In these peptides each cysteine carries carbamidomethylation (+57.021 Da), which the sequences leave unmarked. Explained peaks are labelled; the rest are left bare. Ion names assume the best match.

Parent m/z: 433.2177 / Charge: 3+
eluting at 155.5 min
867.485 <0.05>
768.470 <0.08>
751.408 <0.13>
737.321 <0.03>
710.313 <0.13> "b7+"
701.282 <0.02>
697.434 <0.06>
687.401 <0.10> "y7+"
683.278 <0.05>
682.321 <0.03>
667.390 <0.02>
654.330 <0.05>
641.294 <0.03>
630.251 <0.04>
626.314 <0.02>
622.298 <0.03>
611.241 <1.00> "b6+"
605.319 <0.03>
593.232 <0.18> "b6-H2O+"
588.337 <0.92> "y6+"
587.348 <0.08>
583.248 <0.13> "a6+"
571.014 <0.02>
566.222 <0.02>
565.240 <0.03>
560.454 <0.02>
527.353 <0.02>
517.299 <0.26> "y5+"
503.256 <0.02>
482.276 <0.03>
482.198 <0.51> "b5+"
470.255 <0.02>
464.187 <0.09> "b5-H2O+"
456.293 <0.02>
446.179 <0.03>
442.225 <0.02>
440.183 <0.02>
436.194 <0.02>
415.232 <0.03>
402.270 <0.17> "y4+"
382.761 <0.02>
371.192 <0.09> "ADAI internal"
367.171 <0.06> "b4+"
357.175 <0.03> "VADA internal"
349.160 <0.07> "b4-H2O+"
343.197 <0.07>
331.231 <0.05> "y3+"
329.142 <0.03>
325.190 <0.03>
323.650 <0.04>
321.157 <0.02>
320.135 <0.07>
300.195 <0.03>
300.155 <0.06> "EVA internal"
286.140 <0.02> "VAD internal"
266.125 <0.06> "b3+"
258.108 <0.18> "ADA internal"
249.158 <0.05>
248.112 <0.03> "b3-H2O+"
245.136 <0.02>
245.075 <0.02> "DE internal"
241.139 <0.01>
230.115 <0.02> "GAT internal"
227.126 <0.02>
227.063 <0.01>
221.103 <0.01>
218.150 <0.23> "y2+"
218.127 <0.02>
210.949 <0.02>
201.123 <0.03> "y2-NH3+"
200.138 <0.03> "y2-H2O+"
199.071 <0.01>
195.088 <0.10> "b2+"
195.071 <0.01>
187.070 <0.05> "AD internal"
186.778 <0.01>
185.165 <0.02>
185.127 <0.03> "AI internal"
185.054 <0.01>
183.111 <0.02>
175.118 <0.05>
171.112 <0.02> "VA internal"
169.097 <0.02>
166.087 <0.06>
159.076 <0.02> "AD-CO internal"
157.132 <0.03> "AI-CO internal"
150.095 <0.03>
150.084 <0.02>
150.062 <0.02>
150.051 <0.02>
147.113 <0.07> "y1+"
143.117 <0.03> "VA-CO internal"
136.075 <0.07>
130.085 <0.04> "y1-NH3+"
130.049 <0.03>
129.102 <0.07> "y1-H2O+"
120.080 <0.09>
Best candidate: HGATDEVADAIAK
Certainty: secure
PTMs: none
Theoretical neutral mass: 1296.6310 Da
Backbone bonds with an ion: 11 of 12
Observed mass: 1296.631 Da

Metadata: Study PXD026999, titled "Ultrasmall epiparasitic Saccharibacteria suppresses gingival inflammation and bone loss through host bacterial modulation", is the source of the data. Biological source: Schaalia odontolytica. Experimental condition: material: cell wall; medium: brain heart infusion (BHI) broth; time: 24 h growth; extract: mutanolysin-released cell wall proteins. Proteins were digested with trypsin. Acquired on Orbitrap Fusion.